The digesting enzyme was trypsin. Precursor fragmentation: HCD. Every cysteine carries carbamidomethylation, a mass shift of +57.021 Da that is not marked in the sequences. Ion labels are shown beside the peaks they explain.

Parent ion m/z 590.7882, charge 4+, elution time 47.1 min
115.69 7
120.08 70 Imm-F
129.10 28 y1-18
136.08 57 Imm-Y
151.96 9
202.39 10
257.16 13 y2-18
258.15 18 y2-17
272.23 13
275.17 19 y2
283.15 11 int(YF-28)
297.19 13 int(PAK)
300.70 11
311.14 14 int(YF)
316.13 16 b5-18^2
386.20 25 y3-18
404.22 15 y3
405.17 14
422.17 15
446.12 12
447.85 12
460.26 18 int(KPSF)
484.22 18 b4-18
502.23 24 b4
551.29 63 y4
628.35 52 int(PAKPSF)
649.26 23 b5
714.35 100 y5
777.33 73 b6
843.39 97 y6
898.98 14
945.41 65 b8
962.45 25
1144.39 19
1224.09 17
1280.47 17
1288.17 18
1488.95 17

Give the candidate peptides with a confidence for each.
RDETM[Oxidation]QPAKPSFLEYFEQK
Conf.: near certain, 99%

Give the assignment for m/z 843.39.
The ion y6 gives the peak at m/z 843.39; it corresponds to the last 6 residues (EYFEQK), charge 1+.